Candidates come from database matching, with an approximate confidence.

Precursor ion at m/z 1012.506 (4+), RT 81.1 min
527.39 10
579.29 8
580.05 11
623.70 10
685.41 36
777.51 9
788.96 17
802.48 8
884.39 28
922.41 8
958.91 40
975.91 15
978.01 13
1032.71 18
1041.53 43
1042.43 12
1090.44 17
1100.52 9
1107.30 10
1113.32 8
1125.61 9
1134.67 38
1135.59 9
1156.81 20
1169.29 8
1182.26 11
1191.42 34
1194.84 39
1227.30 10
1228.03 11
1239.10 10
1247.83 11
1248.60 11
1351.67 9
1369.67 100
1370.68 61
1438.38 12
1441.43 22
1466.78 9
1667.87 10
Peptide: ESHLLNDEDLTQAKPIYGGWLLLAPDGTDFDNPVHR
Confidence in the match: 90%
Next best: nothing close
PTMs: none; Monoisotopic mass: 4045.9810 Da; Protein: Myosin phosphatase Rho-interacting protein (MPRIP, Q6WCQ1); Protein positions: 30-65; Taxon: Homo sapiens; Stretches of unproven order: E1-L5, N6-D9, T11-A13, P15-G19, L23-A24, P25-D26, T28-D29, F30-R36
Ions assigned: 527.39 [b9 2+], 579.29 [y10 2+], 580.05 [b5], 685.41 [y12 2+], 777.51 [y14 2+], 884.39 [y7], 1032.71 [b19-H2O 2+], 1041.53 [b19 2+], 1100.52 [y9], 1125.61 [b20-H2O 2+], 1134.67 [b20 2+], 1156.81 [y31 3+], 1182.26 [b21-H2O 2+], 1191.42 [b21 2+], 1227.30 [y22 2+], 1239.10 [b22-NH3 2+ or b22-H2O 2+], 1247.83 [b22 2+], 1351.67 [y12-H2O], 1369.67 [y12], 1370.68 [y12 M+1], 1441.43 [y26 2+], 1466.78 [b13]

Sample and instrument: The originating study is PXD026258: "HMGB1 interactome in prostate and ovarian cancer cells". Sample species: Homo sapiens. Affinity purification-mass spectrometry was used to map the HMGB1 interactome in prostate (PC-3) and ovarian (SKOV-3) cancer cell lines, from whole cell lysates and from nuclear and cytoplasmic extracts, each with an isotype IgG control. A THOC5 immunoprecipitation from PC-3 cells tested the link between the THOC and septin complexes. Sample conditions: material: cancer cells. Digested with trypsin. The mass spectrometer used was LTQ Orbitrap Velos, with CID as the fragmentation method. Fragments were measured at unit resolution, so match them within 0.5 m/z.